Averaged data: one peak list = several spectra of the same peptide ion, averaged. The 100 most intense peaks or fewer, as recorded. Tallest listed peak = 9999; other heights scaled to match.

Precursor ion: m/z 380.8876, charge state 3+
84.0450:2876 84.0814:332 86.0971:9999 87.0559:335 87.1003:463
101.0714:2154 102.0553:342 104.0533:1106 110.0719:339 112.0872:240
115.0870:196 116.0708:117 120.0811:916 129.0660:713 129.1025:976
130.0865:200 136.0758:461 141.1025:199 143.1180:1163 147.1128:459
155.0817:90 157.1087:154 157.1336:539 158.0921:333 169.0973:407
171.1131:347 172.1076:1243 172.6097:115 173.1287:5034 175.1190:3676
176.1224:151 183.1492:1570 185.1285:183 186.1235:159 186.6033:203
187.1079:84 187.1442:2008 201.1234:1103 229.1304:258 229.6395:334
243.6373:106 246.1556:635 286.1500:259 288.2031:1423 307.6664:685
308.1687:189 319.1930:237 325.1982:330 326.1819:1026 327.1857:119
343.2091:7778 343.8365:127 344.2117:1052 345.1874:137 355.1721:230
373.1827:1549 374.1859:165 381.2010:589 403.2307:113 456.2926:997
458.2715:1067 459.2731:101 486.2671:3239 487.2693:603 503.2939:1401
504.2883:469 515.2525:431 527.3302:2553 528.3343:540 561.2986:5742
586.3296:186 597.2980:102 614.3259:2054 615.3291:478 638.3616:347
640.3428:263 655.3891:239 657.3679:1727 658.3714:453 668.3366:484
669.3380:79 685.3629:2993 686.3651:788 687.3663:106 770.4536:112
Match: RESLQALPAR
Confidence: 0.99
Modifications: none
Calculated mass: 1139.6411 Da
Bond coverage: 8 of 9
Protein match: Putative oxidoreductase YgfK (ygfK, Q46811)
Taxon: Escherichia coli
Order not shown by the fragments: R1-E2
Assignments: 84.0450 imm E-H2O, 86.0971 imm L/I, 87.1003 imm L/I iso1, 101.0714 imm Q, 102.0553 imm E, 112.0872 imm R-NH3, 141.1025 int. PA-CO, 157.1087 y1-H2O, 157.1336 int. AL-CO, 158.0921 y1-NH3, 169.0973 int. PA, 172.1076 y3^2, 172.6097 y3^2 iso1, 173.1287 int. SL-CO, 175.1190 y1, 176.1224 y1 iso1, 185.1285 int. AL, 201.1234 int. SL, 229.1304 y2-NH3, 243.6373 b4^2, 246.1556 y2, 286.1500 b2, 307.6664 b5^2, 308.1687 b5^2 iso1, 325.1982 y3-H2O, 326.1819 y3-NH3, 327.1857 y3-NH3 iso1, 343.2091 y3, 344.2117 y3 iso1, 345.1874 a3, 355.1721 b3-H2O, 373.1827 b3, 374.1859 b3 iso1, 456.2926 y4, 458.2715 a4, 459.2731 a4 iso1, 486.2671 b4, 487.2693 b4 iso1, 527.3302 y5, 528.3343 y5 iso1, 586.3296 a5, 597.2980 b5-NH3, 614.3259 b5, 615.3291 b5 iso1, 638.3616 y6-NH3, 655.3891 y6, 657.3679 a6, 658.3714 a6 iso1, 668.3366 b6-NH3, 669.3380 b6-NH3 iso1, 685.3629 b6, 686.3651 b6 iso1, 687.3663 b6 iso2

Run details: Organism: Escherichia coli. Fragmentation used: HCD.